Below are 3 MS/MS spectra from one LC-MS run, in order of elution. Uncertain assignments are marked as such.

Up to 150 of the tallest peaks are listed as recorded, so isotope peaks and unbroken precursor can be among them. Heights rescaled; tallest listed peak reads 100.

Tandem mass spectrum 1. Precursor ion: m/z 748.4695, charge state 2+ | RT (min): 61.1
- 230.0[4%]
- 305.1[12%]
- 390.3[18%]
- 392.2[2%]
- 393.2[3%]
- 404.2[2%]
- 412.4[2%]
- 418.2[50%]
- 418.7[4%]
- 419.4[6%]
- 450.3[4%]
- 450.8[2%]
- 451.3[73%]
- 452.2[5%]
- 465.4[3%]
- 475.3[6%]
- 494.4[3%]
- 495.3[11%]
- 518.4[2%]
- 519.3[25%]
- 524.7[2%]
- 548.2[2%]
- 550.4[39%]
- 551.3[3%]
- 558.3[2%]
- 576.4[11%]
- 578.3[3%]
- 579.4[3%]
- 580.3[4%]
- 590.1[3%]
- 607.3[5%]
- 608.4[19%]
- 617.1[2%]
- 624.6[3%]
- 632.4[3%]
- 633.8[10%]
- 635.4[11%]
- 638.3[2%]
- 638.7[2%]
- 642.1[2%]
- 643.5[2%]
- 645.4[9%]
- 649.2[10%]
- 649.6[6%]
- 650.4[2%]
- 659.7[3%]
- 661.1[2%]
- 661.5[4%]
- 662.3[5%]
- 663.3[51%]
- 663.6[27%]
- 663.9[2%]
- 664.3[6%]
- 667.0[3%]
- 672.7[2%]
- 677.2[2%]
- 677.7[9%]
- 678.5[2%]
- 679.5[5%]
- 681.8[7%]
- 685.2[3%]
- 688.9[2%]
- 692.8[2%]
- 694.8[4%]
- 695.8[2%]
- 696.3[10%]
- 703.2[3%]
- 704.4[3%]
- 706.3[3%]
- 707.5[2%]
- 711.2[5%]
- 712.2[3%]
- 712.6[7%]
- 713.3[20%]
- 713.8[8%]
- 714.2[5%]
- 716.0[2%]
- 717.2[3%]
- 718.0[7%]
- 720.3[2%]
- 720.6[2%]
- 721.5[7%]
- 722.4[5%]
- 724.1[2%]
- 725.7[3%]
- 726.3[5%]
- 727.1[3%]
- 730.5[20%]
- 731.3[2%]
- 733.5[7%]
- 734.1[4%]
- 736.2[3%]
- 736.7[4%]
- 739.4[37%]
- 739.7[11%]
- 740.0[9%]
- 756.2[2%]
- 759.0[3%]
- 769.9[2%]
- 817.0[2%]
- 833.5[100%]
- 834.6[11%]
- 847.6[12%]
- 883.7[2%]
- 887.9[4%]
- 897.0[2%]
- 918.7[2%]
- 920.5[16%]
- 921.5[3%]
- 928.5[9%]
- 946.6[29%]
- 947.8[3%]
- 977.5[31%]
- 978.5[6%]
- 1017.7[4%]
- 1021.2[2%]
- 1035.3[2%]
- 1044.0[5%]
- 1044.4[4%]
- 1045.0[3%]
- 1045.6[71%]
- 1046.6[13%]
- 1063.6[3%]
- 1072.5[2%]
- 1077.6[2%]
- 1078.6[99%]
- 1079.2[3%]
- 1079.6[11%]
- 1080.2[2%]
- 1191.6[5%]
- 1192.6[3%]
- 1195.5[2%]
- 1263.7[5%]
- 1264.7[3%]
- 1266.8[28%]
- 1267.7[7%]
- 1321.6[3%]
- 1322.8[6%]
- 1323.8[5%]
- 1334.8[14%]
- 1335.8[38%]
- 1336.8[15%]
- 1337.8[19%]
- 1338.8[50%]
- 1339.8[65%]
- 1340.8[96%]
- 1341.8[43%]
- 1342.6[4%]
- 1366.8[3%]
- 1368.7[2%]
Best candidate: [+304.2071]-ITGSPSVVK[+304.2071]
Conf.: 99%
Runners-up: -
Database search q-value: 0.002
Specificity: one end was not made by the enzyme
What each peak is: 390.3 is a1 | 418.2 is b1 | 451.3 is y1 | 452.2 is y1 isotope | 519.3 is b2 | 550.4 is y2 | 551.3 is y2 isotope | 558.3 is b3-H2O | 576.4 is b3 | 632.4 is y3-NH3 | 635.4 is a4 | 645.4 is b4-H2O | 663.3 is b4 | 739.4 is parent-H2O++ | 833.5 is y5 | 834.6 is y5 isotope | 920.5 is y6 | 921.5 is y6 isotope | 928.5 is b7-H2O | 946.6 is b7 | 947.8 is b7 isotope | 977.5 is y7 | 978.5 is y7 isotope | 1045.6 is b8 | 1046.6 is b8 isotope | 1078.6 is y8

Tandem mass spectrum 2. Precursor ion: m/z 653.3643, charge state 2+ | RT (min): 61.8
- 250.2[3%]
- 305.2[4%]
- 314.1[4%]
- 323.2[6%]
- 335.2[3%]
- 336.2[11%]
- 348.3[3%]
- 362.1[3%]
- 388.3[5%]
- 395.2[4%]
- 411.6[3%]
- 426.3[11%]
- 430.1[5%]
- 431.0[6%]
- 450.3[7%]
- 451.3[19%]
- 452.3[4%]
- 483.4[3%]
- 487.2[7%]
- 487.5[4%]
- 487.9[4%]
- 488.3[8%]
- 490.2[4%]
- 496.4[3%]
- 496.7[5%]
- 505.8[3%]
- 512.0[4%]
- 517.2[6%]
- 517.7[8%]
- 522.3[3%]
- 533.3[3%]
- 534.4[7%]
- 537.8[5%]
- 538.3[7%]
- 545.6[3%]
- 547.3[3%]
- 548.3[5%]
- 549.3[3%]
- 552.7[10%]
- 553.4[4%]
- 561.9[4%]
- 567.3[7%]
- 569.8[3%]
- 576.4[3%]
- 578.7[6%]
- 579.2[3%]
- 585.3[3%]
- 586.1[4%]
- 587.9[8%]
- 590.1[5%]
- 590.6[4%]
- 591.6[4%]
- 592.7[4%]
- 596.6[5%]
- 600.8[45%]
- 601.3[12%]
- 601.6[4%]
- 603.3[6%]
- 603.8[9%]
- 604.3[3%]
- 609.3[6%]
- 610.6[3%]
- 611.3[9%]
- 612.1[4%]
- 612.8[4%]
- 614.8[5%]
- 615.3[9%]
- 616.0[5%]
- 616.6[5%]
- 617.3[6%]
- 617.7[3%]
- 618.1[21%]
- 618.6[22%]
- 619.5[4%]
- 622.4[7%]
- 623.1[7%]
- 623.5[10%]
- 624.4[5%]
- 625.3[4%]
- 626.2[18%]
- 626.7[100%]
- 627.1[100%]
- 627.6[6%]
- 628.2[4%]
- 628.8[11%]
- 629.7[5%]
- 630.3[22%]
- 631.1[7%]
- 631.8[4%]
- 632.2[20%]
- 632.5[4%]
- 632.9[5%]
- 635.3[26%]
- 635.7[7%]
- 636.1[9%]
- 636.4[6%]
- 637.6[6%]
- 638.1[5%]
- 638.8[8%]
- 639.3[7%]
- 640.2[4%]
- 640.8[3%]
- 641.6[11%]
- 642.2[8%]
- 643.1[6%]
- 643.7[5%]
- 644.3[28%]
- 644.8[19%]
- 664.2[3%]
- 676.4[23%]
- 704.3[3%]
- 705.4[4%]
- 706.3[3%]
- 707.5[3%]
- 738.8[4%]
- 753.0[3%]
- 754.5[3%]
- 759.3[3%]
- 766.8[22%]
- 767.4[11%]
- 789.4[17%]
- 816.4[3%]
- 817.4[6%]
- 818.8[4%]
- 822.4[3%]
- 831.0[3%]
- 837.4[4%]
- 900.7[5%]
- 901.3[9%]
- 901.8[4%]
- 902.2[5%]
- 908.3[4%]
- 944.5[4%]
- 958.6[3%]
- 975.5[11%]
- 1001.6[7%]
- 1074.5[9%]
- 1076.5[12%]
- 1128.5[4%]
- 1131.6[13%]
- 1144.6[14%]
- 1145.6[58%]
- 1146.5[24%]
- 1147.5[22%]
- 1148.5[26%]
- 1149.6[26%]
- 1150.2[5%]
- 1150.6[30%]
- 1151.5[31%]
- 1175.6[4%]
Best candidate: [+304.2071]-GQGELWVGR
Conf.: 80%
Runners-up: -
What each peak is: 362.1 is b1 | 490.2 is b2 | 517.2 is y4 | 547.3 is b3 | 630.3 is y5 | 631.1 is y5 isotope | 644.3 is parent-H2O++ | 676.4 is b4 | 789.4 is b5 | 816.4 is y7 | 944.5 is y8 | 975.5 is b6 | 1074.5 is b7 | 1131.6 is b8

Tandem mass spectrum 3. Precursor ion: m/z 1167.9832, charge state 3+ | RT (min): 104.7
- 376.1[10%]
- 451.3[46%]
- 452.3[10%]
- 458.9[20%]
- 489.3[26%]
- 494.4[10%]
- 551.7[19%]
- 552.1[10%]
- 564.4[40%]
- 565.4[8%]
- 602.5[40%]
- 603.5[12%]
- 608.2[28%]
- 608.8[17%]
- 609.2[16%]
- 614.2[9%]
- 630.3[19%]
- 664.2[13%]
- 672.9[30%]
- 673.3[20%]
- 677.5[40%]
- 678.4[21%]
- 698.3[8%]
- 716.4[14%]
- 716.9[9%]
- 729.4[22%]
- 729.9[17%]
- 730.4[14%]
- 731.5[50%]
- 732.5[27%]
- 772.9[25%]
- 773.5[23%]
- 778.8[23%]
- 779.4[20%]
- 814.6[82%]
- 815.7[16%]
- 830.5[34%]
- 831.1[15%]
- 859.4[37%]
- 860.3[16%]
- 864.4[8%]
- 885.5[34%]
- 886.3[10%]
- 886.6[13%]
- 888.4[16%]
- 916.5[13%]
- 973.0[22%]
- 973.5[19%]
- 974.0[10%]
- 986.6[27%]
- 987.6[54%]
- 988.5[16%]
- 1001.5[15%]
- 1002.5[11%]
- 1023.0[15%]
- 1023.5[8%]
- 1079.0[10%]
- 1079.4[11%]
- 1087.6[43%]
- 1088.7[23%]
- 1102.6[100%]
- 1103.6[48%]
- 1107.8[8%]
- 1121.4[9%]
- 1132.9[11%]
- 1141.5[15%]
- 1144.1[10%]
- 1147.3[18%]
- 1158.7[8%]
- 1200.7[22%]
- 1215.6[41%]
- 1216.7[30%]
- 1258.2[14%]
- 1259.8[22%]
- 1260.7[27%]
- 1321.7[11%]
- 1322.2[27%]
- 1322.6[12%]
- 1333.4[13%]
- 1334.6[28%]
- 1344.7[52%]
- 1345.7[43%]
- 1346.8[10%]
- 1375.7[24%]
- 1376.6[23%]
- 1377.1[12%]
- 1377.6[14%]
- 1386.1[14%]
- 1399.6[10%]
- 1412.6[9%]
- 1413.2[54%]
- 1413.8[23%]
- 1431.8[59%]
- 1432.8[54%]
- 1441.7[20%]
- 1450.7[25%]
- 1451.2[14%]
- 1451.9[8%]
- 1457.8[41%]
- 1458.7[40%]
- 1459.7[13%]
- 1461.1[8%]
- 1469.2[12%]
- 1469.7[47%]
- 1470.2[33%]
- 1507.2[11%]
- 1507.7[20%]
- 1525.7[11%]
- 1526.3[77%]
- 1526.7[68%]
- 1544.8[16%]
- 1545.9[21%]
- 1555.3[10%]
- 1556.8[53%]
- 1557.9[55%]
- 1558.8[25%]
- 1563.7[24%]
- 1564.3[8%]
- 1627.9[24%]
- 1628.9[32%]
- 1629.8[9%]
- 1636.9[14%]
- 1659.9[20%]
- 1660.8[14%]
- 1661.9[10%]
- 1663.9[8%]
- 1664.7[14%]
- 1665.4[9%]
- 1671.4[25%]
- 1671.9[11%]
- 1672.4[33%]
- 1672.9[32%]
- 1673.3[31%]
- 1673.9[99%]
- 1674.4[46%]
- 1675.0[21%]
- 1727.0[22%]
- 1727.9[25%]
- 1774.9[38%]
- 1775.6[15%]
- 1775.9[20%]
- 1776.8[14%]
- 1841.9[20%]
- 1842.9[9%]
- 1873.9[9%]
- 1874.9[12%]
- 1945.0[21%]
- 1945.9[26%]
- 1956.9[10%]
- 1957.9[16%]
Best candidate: [+304.2071]-ALLEQGADIEIVAVN[+0.9840]DLGDTATTAHLLK[+304.2071] picked at isotope +1
Conf.: 90%
Runners-up: -
What each peak is: 451.3 is y1 | 452.3 is y1 isotope | 489.3 is b2 | 564.4 is y2 | 565.4 is y2 isotope | 602.5 is b3 | 603.5 is b3 isotope | 677.5 is y3 | 678.4 is y3 isotope | 716.4 is y11++ | 731.5 is b4 | 732.5 is b4 isotope | 814.6 is y4 | 815.7 is y4 isotope | 830.5 is y13++ | 859.4 is b5 | 860.3 is b5 isotope | 885.5 is y5 | 888.4 is y14++ or a6 | 916.5 is b6 | 973.0 is y16++ | 986.6 is y6 | 987.6 is b7 | 988.5 is b7 isotope | 1023.0 is y17++ | 1087.6 is y7 | 1088.7 is y7 isotope | 1102.6 is b8 | 1103.6 is b8 isotope | 1144.1 is y19++ | 1158.7 is y8 | 1215.6 is b9 | 1216.7 is b9 isotope | 1259.8 is y9 | 1322.2 is y23++ | 1344.7 is b10 | 1345.7 is b10 isotope | 1413.2 is b25++ | 1413.8 is y11-H2O | 1431.8 is y11 | 1432.8 is y11 isotope | 1450.7 is y25++ | 1457.8 is b11 | 1458.7 is b11 isotope | 1469.7 is b26++ | 1526.3 is b27++ | 1544.8 is y12 | 1556.8 is b12 | 1557.9 is b12 isotope | 1627.9 is b13 | 1659.9 is y13 | 1660.8 is y13 isotope | 1727.0 is b14 | 1727.9 is b14 isotope | 1774.9 is y14 | 1841.9 is b15 | 1842.9 is b15 isotope | 1873.9 is y15 | 1874.9 is y15 isotope | 1945.0 is y16 | 1945.9 is y16 isotope

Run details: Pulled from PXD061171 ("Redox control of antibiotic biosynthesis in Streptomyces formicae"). Source organism: Streptomyces formicae. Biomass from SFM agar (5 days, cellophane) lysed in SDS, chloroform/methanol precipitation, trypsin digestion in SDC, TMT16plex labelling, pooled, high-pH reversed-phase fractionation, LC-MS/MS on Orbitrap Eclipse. Sample details: material: whole-cell biomass; medium: SFM agar; time: 5 days growth. Enzymatic digestion was performed using trypsin. Acquisition: CID on Orbitrap Eclipse. The fragment scans are low resolution (about ±0.5 m/z).